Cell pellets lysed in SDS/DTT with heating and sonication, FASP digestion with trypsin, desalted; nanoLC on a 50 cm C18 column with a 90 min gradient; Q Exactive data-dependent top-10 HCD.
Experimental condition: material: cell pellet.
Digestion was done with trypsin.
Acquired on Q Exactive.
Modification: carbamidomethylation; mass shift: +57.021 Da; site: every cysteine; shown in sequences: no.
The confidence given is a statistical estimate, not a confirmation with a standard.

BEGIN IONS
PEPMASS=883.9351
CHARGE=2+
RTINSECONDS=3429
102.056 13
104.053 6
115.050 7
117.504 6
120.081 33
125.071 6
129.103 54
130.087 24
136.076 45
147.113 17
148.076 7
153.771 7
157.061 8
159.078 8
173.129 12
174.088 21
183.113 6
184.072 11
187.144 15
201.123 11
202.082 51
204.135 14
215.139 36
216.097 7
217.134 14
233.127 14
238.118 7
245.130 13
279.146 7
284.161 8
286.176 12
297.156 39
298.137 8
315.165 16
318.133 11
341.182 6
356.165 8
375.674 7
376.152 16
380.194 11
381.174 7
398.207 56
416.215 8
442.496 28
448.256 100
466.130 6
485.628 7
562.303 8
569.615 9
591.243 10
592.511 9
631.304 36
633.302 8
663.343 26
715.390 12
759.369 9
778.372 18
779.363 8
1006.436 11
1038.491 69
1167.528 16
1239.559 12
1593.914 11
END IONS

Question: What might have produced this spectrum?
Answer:
1) NSITLAEPYDTNPFGK [99%]

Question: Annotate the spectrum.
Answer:
ion	m/z
y1	147.11
y2	204.14
y4	448.26
y5	562.30
y6	663.34
y7	778.37
y9	1038.49
y10	1167.53
b2	202.08
b3	315.17
b4	416.22
y1-H2O	129.10
y1-NH3	130.09
b2-H2O	184.07
b3-H2O	297.16
b3-NH3	298.14
b4-H2O	398.21
a2	174.09
int SI-CO	173.13
int SI-H2O	183.11
int IT-CO	187.14
int SI	201.12
int IT	215.14
int TN	216.10
int PF-CO	217.13
int PF	245.13
int TLA	286.18
int PYD	376.15
int PYDTN	591.24
immonium E	102.06
immonium F	120.08
immonium Y	136.08

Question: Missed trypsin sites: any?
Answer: Missed sites: 0.

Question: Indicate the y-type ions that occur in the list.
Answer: y1, y2, y4, y5, y6, y7, y9 and y10.

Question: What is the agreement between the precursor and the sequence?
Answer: Referenced to the computed m/z of 883.9334, the error is +1.9 ppm.